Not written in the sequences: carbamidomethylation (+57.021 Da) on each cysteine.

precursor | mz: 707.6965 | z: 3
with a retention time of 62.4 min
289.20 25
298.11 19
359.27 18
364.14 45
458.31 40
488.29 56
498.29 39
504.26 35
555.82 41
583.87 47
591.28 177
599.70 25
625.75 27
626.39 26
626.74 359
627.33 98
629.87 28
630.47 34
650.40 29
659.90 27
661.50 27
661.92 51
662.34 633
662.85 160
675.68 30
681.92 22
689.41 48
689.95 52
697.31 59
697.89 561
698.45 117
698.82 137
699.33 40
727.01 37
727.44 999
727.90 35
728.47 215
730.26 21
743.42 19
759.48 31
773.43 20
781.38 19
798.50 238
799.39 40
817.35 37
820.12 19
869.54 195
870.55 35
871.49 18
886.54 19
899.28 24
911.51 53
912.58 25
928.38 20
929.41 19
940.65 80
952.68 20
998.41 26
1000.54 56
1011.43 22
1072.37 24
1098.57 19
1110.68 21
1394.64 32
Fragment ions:
289.20	y(3) +AAK
488.29	y(6) +GAA
630.47	y(8) +AA
727.44	y(9) +P
798.50	y(10) +A
869.54	y(11) +A
940.65	y(12) +A
661.50	y(17)(2+)
689.95	y(18)(2+) +G
359.27	b(4)
458.31	b(5) +V
743.42	b(10)
1110.68	b(15)
555.82	b(15)(2+)
591.28	b(16)(2+) +A
626.74	b(17)(2+) +A
662.34	b(18)(2+) +A
1394.64	b(19) +A
697.89	b(19)(2+)
952.68	b(26)(2+)
799.39	y(10)+i
870.55	y(11)+i
Peptide candidates:
- AGVMVGGGGGGAPAAAAAAPAAGAAAAK (90%)
Formula: C89H149N29O29S; Calculated mass: 2120.0797 Da; Precursor mass error: -5.7 ppm; Bonds covered: 13 of 27; Residues the ladder does not order: A1-M4, A12-A15, G23-A25, A27-K28

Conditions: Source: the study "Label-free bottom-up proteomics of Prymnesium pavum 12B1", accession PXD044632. The biological source of the sample is Prymnesium parvum. Experimental condition: strain: 12B1; material: lyophilized cell pellet; extract: tryptic peptides (urea/SDS lysate). The sample was digested using trypsin. MS/MS on Orbitrap Fusion, fragmentation by CID. Fragment masses are of low resolution, good to about 0.5 m/z.